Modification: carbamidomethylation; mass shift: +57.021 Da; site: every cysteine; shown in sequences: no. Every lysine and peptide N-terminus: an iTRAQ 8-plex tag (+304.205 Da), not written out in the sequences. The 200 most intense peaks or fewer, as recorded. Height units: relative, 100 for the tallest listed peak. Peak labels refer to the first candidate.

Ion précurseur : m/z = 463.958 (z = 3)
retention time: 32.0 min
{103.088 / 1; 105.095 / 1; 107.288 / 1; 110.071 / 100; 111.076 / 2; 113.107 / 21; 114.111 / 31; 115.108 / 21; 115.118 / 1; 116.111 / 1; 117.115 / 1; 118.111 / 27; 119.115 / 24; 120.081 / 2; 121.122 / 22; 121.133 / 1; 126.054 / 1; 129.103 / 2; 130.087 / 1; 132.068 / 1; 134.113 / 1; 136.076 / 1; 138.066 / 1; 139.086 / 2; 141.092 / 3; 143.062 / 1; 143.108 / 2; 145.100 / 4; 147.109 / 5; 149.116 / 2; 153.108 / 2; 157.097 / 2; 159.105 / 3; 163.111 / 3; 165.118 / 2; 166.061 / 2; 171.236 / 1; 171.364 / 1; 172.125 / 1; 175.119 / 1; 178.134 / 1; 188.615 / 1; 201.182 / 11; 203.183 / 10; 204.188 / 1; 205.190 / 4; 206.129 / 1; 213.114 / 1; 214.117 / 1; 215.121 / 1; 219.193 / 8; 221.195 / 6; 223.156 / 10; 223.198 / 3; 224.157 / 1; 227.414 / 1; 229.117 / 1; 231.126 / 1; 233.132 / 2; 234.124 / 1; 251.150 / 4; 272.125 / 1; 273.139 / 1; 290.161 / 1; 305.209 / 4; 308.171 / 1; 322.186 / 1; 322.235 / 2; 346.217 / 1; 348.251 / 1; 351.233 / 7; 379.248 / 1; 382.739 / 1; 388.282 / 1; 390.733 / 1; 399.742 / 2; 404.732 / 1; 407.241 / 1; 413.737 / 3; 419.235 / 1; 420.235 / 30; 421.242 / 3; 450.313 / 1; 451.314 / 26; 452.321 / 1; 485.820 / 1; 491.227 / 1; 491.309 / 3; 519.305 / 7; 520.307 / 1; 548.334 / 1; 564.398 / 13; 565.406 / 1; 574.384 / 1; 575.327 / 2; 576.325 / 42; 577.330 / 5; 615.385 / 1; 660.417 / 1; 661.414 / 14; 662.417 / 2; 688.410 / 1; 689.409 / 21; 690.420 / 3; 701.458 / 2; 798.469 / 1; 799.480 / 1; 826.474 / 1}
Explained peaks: 451.31 [y1 +K] | 564.40 [y2 +I] | 701.46 [y3 +H] | 351.23 [y3++] | 485.82 [y6++ +VGL] | 420.24 [b1 +D] | 519.31 [b2 +V] | 576.33 [b3 +G] | 689.41 [b4 +L] | 826.47 [b5 +H] | 413.74 [b5++] | 404.73 [b5-H2O++] | 491.31 [a2] | 548.33 [a3] | 661.41 [a4] | 798.47 [a5] | 129.10 [int VG-CO] | 157.10 [int VG] | 223.16 [int LH-CO] | 251.15 [int LH] | 308.17 [int GLH] | 110.07 [immonium H] | 305.21 [cleaved tag] | 113.11 [reporter ion] | 114.11 [reporter ion] | 115.11 [reporter ion] | 115.12 [reporter ion] | 116.11 [reporter ion] | 117.12 [reporter ion] | 118.11 [reporter ion] | 119.12 [reporter ion] | 121.12 [reporter ion] | 111.08 [immonium H isotope] | 224.16 [int LH-CO isotope] | 421.24 [b1 isotope] | 452.32 [y1 isotope] | 520.31 [b2 isotope] | 565.41 [y2 isotope] | 577.33 [b3 isotope] | 662.42 [a4 isotope]
Rank 1: DVGLHIK
Conf.: high, 99%
Modified residues: only the fixed ones; Monoisotopic mass: 1388.8601 Da; Explained intensity: 79%; Cleavages seen: 6 of 6; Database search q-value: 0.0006; Measured neutral mass: 1388.852 Da

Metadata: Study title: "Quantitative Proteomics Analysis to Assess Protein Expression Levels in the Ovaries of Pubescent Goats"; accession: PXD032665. The material is from Capra hircus. Recorded for this sample: strain: Anhui white goat; material: ovary; itraq mix: prepubertal and pubertal ovaries. Peptides were produced with trypsin as the protease. The measurements were made on Q Exactive HF.